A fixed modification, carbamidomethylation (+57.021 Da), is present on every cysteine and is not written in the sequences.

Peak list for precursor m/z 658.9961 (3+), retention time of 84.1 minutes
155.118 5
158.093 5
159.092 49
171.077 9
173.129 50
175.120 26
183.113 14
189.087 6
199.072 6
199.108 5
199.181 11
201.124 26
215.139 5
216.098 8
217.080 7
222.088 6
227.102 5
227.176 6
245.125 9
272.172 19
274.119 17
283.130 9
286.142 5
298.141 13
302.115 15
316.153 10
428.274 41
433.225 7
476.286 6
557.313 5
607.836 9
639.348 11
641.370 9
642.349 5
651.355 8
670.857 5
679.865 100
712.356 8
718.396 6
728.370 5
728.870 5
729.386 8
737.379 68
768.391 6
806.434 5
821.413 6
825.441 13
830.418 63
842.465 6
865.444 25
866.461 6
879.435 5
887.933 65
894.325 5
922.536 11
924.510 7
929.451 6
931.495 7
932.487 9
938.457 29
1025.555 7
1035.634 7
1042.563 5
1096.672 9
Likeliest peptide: VTDWDGSTATVLWDRPR
Certainty: high
Modified residues: none
Molecular formula: C87H131N25O28
Monoisotopic mass: 1973.9595 Da
Mass error: +3.5 ppm
Cleavages seen: 13 of 16
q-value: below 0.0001
Observed mass: 1973.966 Da
Stretches of unproven order: A9-V11, W13-D14
Assignments: 158.093 y1-17, 159.092 immonium W, 171.077 internal-ST-18, 173.129 a2, 175.120 y1, 183.113 b2-18, 189.087 internal-ST, 201.124 b2, 272.172 y2, 274.119 internal-DW-28, 298.141 b3-18, 302.115 internal-DW, 316.153 b3, 428.274 y3, 557.313 y9(2+), 607.836 y10(2+), 642.349 y11-18(2+), 651.355 y11(2+), 670.857 y12-18(2+), 679.865 y12(2+), 712.356 y5-17, 728.370 y13-18(2+), 728.870 y13-17(2+), 729.386 y5, 737.379 y13(2+), 821.413 y14-18(2+), 825.441 y6-17, 830.418 y14(2+), 842.465 y6, 887.933 y15(2+), 924.510 y7-17, 929.451 y16-18(2+), 938.457 y16(2+), 1025.555 y8-17

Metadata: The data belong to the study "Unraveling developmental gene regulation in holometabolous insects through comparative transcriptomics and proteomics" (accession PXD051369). The analysed material came from Bombyx mori. Conditions of this sample: material: whole animal; time: pupa, day 3 post-pupation; stage: pupa. The proteins had been digested by trypsin. MS2 spectra: HCD, acquired on Orbitrap Exploris 480.